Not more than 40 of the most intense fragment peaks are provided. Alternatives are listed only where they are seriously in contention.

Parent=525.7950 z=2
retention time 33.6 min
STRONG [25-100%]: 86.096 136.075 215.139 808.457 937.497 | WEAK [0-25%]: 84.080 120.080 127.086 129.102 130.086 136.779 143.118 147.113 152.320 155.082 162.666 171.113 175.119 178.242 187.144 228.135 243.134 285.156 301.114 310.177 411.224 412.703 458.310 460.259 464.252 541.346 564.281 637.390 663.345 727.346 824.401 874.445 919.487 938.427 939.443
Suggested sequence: IEGNLLTYK (confidence 99%)
Modifications: none
Calculated mass: 1049.5757 Da
Cleavages seen: 6 of 8
Precursor neutral mass: 1049.575 Da
Order not fixed by the main ion series: G3-N4
Ions assigned: immonium K-NH3 = 84.080; immonium L/I = 86.096; y1-H2O = 129.102; y1-NH3 = 130.086; immonium Y = 136.075; y1 = 147.113; a2 = 215.139; internal NL = 228.135; b2 = 243.134; internal GNL = 285.156; internal EGN = 301.114; y2 = 310.177; y3 = 411.224; y5 = 637.390; y7 = 808.457; y8-H2O = 919.487; y8 = 937.497

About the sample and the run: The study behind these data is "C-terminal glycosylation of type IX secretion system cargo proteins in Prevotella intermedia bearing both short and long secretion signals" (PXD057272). Species sampled: Prevotella intermedia ATCC 25611 = DSM 20706. Recorded for this sample: strain: ATCC 25611; medium: brain-heart infusion and tryptic soy broth with hemin, vitamin K and cysteine; time: 24 h growth. The proteins had been digested by trypsin. The spectra were recorded on Orbitrap Fusion Lumos.